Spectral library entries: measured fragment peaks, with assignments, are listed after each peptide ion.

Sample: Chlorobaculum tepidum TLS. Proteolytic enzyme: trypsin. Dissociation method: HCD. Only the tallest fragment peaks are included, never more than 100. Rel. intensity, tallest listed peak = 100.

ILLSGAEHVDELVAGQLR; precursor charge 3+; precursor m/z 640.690
183.149 = 3 / 197.128 = 3 / 199.180 = 100 <a2> / 199.191 = 4 / 200.140 = 3
201.123 = 4 <int LS> / 209.140 = 6 / 215.138 = 3 / 226.155 = 4 / 227.175 = 58 <b2>
267.109 = 6 <int EH> / 284.124 = 7 / 315.381 = 4 / 345.140 = 6 <int SGAE> / 372.870 = 3
388.141 = 4 / 395.168 = 6 <int GAEH> / 405.750 = 4 / 454.205 = 6 / 473.283 = 26 <y4>
482.200 = 14 / 487.784 = 4 / 544.321 = 47 <y5> / 567.289 = 8 / 581.269 = 7
595.285 = 12 / 618.838 = 33 <y11++> / 619.906 = 4 / 643.390 = 33 <y6> / 646.350 = 6
674.353 = 7 <y12-H2O++> / 683.360 = 6 <y12++> / 694.354 = 10 / 708.372 = 6 / 747.388 = 17 <y14++>
756.473 = 21 <y7> / 781.900 = 4 <y15-H2O++> / 790.905 = 50 <y15++> / 811.504 = 8 / 825.334 = 5
838.441 = 12 <y16-H2O++> / 847.447 = 74 <y16++> / 885.516 = 21 <y8> / 903.988 = 14 <y17++> / 938.422 = 18
991.484 = 4 / 1000.542 = 81 <y9> / 1051.505 = 12 / 1099.611 = 52 <y10> / 1164.589 = 10 <b11>
1236.669 = 20 <y11> / 1237.282 = 4 / 1238.659 = 5 / 1365.714 = 4 <y12> / 1369.300 = 4
1895.348 = 5
Match confidence: 0.99

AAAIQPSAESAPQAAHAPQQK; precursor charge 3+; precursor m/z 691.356
185.092 = 9 / 185.129 = 10 / 187.086 = 6 / 200.102 = 4 / 203.246 = 4
208.108 = 6 / 214.118 = 100 <b3> / 226.118 = 12 / 232.349 = 4 / 238.118 = 12 <int PSA-H2O>
242.150 = 15 / 247.853 = 5 / 256.129 = 7 <int PSA> / 258.144 = 10 <y2-NH3> / 260.139 = 17
269.825 = 6 / 270.108 = 8 <int SAE-H2O> / 270.144 = 6 / 271.140 = 10 <int QAA> / 275.172 = 7 <y2>
288.119 = 11 <int SAE> / 296.125 = 8 / 297.156 = 10 <int APQ> / 299.208 = 36 <a4> / 310.151 = 7
311.172 = 6 / 313.187 = 8 <int AIQ> / 320.709 = 4 / 325.150 = 7 / 327.203 = 27 <b4>
329.183 = 6 / 339.165 = 9 / 342.177 = 9 / 344.231 = 5 / 354.177 = 6 <int PQQ>
357.177 = 7 / 367.161 = 12 / 368.194 = 7 <int APQA> / 378.179 = 11 / 381.188 = 15
381.213 = 5 / 385.171 = 21 <int PSAE> / 462.233 = 8 / 472.202 = 7 <int PSAES> / 474.160 = 5
479.475 = 5 / 497.237 = 6 / 500.283 = 68 <y4> / 500.348 = 5 / 505.252 = 7 <int PQAAH>
515.248 = 5 / 519.277 = 6 / 525.231 = 16 / 538.286 = 23 <y10++> / 538.753 = 12
543.242 = 6 <int PSAESA> / 544.248 = 9 / 545.254 = 12 / 547.259 = 7 / 547.759 = 21
563.344 = 5 / 571.320 = 28 <y5> / 573.802 = 7 <y11++> / 576.289 = 23 <int PQAAHA> / 580.226 = 6
583.235 = 7 / 616.024 = 5 / 639.300 = 7 / 673.345 = 13 / 681.838 = 7 <y13++>
708.378 = 27 <y6> / 734.356 = 5 / 736.338 = 6 / 761.374 = 8 / 779.415 = 11 <y7>
800.897 = 6 <y16-NH3++> / 809.402 = 37 <y16++> / 809.903 = 40 <y16++ isotope> / 825.376 = 6 / 828.606 = 6
835.794 = 5 / 850.455 = 9 <y8> / 861.413 = 7 / 864.419 = 16 <y17-H2O++> / 926.425 = 12
941.423 = 17 / 947.471 = 6 / 1001.529 = 5 / 1021.475 = 8 / 1028.502 = 7
1030.514 = 15 / 1047.487 = 10 / 1058.553 = 5 / 1075.563 = 92 <y10> / 1093.509 = 9
1094.511 = 21 / 1118.521 = 12 / 1146.601 = 13 <y11> / 1155.552 = 7 / 1233.632 = 13 <y12>
Match confidence: 0.99

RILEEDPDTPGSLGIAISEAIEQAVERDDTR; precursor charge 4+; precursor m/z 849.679
213.087 = 14 <int DP> / 217.081 = 5 <int DT> / 223.106 = 4 / 224.102 = 13 <int PGS-H2O> / 236.211 = 4
242.113 = 14 <int PGS> / 259.140 = 6 <y2-NH3> / 276.166 = 100 <y2> / 292.648 = 4 / 314.135 = 9 <int PDT>
391.193 = 9 <y3> / 391.232 = 4 / 394.210 = 6 / 512.319 = 9 <b4> / 535.259 = 6 <b9++>
641.362 = 11 <b5> / 684.165 = 5 / 738.382 = 5 <b6-H2O> / 739.371 = 8 / 745.018 = 5
756.388 = 77 <b6> / 766.368 = 6 <y13++> / 809.887 = 19 <y14++> / 866.428 = 14 <y15++> / 866.928 = 18 <y15++ isotope>
901.947 = 36 <y16++> / 958.483 = 15 <y17++> / 968.467 = 42 <b8> / 978.498 = 7 / 986.999 = 50 <y18++>
1025.496 = 7 / 1043.538 = 6 <y19++> / 1044.043 = 22 / 1051.505 = 13 <b9-H2O> / 1069.516 = 41 <b9>
1087.057 = 6 <y20++> / 1107.563 = 6 / 1115.572 = 12 <y21++> / 1164.093 = 26 <y22++> / 1456.680 = 9
1527.728 = 9 / 1528.725 = 10 / 1697.837 = 12 / 1945.537 = 6
Match confidence: 0.99

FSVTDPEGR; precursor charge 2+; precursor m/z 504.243
187.108 = 4 <int SV> / 192.102 = 1 / 193.096 = 2 / 199.108 = 2 <int PE-CO> / 201.123 = 3 <int VT>
205.931 = 1 / 207.112 = 23 <a2> / 212.103 = 2 / 217.097 = 10 <b2-H2O> / 224.897 = 1
227.102 = 2 <int PE> / 232.140 = 11 <y2> / 233.132 = 2 / 235.107 = 12 <b2> / 237.123 = 12
243.145 = 2 / 244.093 = 4 / 262.085 = 3 / 271.143 = 2 / 286.151 = 2
299.062 = 6 / 303.177 = 3 / 311.170 = 2 / 316.166 = 5 <b3-H2O> / 338.330 = 2
346.242 = 2 / 360.748 = 2 / 388.232 = 2 / 416.263 = 2 / 421.705 = 3 <y8-H2O++>
441.209 = 5 <y4-NH3> / 458.236 = 100 <y4> / 458.274 = 2 / 466.154 = 2 / 472.254 = 2
473.442 = 2 / 476.413 = 2 / 485.283 = 8 / 516.166 = 2 / 549.270 = 2
573.263 = 10 <y5> / 578.713 = 2 / 622.804 = 3 / 648.347 = 2 / 670.823 = 2
673.390 = 2 / 674.310 = 28 <y6> / 728.410 = 2 / 761.914 = 2 / 773.378 = 20 <y7>
785.405 = 2 / 786.408 = 3 / 842.396 = 2 <y8-H2O> / 860.412 = 18 <y8> / 873.443 = 4
1002.110 = 3 / 1002.368 = 2
Match confidence: 0.99

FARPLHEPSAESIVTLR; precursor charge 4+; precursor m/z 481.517
183.112 = 8 <int SI-H2O> / 185.092 = 8 <int PS> / 185.165 = 9 / 187.144 = 16 <int TL-CO> / 193.096 = 9
197.128 = 14 <int TL-H2O> / 199.202 = 7 / 201.123 = 11 <int SI> / 215.138 = 14 <int TL> / 227.942 = 7
229.118 = 8 / 233.165 = 7 / 238.118 = 7 <int PSA-H2O> / 244.664 = 7 <y4++> / 254.150 = 11
255.112 = 8 / 256.128 = 12 <int PSA> / 260.196 = 8 / 271.176 = 8 <y2-NH3> / 288.203 = 19 <y2>
294.182 = 10 / 298.117 = 7 / 361.709 = 13 <b6++> / 375.215 = 9 <b3> / 382.207 = 9
385.173 = 12 <int EPSA> / 387.272 = 13 / 389.251 = 86 <y3> / 402.212 = 8 / 415.175 = 10
426.229 = 26 <b7++> / 434.373 = 10 / 450.272 = 11 / 454.196 = 9 / 454.267 = 8
470.809 = 8 / 472.205 = 9 <int PSAES> / 474.756 = 22 <b8++> / 488.319 = 100 <y4> / 509.267 = 30 <b9-H2O++>
515.331 = 27 / 518.274 = 9 <b9++> / 530.791 = 10 / 544.786 = 23 <b10-H2O++> / 550.622 = 8
553.791 = 23 <b10++> / 561.654 = 15 / 601.401 = 10 <y5> / 618.312 = 28 <b11++> / 626.817 = 10
630.357 = 13 / 644.374 = 20 / 650.329 = 21 / 652.823 = 82 <b12-H2O++> / 661.827 = 25 <b12++>
688.435 = 9 <y6> / 722.408 = 22 <b6> / 776.408 = 49 / 793.400 = 10 / 851.452 = 86 <b7>
875.474 = 14 / 1003.001 = 9 / 1531.201 = 9
Match confidence: 0.99

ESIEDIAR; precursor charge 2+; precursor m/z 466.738
181.061 = 4 / 186.123 = 2 / 187.107 = 2 / 189.086 = 12 <a2> / 191.117 = 4
192.344 = 2 / 192.922 = 2 / 195.076 = 2 / 197.128 = 3 / 198.087 = 4
199.071 = 14 <b2-H2O> / 199.180 = 3 / 201.123 = 7 <int SI> / 204.134 = 3 / 207.111 = 3
212.102 = 6 / 215.138 = 9 <int IE-CO> / 217.081 = 12 <b2> / 223.156 = 3 / 225.087 = 8
225.098 = 4 / 226.118 = 5 / 228.134 = 3 / 229.117 = 3 <int DI> / 229.129 = 9 <y2-NH3>
229.157 = 2 / 230.113 = 3 / 234.144 = 7 / 237.870 = 2 / 240.098 = 3
243.133 = 7 <int IE> / 244.166 = 3 / 245.076 = 5 <int ED> / 246.124 = 3 / 246.155 = 24 <y2>
247.108 = 4 / 249.160 = 3 / 264.133 = 4 / 266.149 = 9 / 270.192 = 4
274.119 = 5 / 284.160 = 9 / 285.859 = 2 / 289.832 = 2 / 292.177 = 3
294.144 = 7 / 312.155 = 10 <b3-H2O> / 313.187 = 3 / 321.155 = 7 / 326.134 = 6
338.181 = 10 / 340.151 = 4 <int IED-H2O> / 342.212 = 3 <y3-NH3> / 348.166 = 4 / 358.161 = 7 <int IED>
359.240 = 43 <y3> / 397.738 = 3 / 402.209 = 4 / 425.747 = 3 / 427.196 = 3
431.203 = 14 / 438.318 = 11 / 439.229 = 3 / 439.279 = 5 / 440.231 = 4
443.234 = 4 / 448.229 = 16 / 449.214 = 11 / 457.243 = 3 <y4-NH3> / 457.744 = 4
461.272 = 5 / 474.266 = 64 <y4> / 490.192 = 4 / 507.231 = 3 / 510.266 = 3
511.269 = 6 / 530.225 = 4 / 555.664 = 2 / 556.321 = 3 / 573.335 = 3
585.299 = 34 <y5-H2O> / 587.243 = 4 / 603.309 = 100 <y5> / 608.340 = 3 / 613.292 = 3
647.342 = 3 / 674.330 = 6 / 676.412 = 5 / 697.337 = 3 / 716.394 = 30 <y6>
785.421 = 3 <y7-H2O> / 803.425 = 10 <y7> / 832.505 = 11 / 836.412 = 7
Match confidence: 0.99